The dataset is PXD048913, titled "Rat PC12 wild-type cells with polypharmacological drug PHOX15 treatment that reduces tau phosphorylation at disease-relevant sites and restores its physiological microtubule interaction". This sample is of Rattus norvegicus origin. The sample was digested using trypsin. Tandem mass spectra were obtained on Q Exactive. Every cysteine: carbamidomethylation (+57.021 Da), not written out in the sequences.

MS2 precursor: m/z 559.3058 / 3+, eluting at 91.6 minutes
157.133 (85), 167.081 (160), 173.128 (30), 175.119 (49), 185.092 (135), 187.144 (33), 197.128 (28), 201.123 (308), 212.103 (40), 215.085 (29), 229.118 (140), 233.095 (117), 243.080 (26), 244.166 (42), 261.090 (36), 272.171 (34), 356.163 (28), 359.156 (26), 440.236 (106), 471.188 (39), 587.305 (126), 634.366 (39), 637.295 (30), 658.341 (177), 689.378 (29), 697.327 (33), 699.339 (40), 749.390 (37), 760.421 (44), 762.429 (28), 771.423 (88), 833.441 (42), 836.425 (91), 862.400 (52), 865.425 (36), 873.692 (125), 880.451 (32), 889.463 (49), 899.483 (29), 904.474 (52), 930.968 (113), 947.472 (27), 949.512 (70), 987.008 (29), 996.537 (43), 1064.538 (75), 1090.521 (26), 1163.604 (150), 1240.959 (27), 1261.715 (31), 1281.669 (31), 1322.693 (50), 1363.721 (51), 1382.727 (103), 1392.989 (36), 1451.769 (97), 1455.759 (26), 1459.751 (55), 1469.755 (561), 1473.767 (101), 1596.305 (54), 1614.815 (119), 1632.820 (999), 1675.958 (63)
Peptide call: AIQTVVDLSDAYKPR (90%)
Calculated monoisotopic mass: 1674.8941 Da | Explained intensity: 14% | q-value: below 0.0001 | Protein: Coiled-coil domain-containing protein 93 (Ccdc93, Q5BJT7) | Organism: Rattus norvegicus
Ions assigned:
157.133	a2+
175.119	y1+
272.171	y2+
634.366	y5+
749.390	y6+
836.425	y7+
949.512	y8+
1064.538	y9+
1163.604	y10+
1363.721	y12+
1473.767	y13-H2O+